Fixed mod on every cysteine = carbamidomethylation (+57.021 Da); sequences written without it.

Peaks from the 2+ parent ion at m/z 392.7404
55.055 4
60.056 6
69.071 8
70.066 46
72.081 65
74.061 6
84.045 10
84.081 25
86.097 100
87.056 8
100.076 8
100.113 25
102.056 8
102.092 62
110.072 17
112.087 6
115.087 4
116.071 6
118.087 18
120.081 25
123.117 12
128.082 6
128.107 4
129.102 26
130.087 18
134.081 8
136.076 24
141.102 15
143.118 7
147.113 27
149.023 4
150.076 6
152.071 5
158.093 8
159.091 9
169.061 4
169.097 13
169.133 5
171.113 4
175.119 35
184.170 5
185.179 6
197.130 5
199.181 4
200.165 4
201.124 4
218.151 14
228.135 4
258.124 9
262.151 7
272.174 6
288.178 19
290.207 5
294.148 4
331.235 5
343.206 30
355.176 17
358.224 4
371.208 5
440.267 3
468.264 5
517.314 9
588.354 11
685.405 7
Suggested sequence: VPAWIAK, near certain
Modifications: none
Chemical formula: C39H61N9O8
Monoisotopic mass: 783.4643 Da
Matched intensity: 49%
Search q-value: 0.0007
Organism: Caenorhabditis elegans
Order not shown by the fragments: none
Peak labels: y1 +K at 147.113 | y2 +A at 218.151 | y3 +I at 331.235 | y4 +W at 517.314 | y5 +A at 588.354 | y6 +P at 685.405 | y6^2 at 343.206 | b2 +VP at 197.130 | y1-H2O at 129.102 | y1-NH3 at 130.087 | y2-NH3 at 201.124 | a2 at 169.133 | int PAW at 355.176 | int AWI at 371.208 | int PAWI at 468.264 | immonium P at 70.066 | immonium V at 72.081 | immonium K-NH3 at 84.081 | immonium L/I at 86.097 | immonium W at 159.091

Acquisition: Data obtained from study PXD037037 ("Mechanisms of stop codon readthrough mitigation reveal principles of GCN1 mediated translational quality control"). Species listed for the study: Caenorhabditis elegans and Homo sapiens. Digest: trypsin. Fragmentation: HCD; instrument: Q Exactive HF.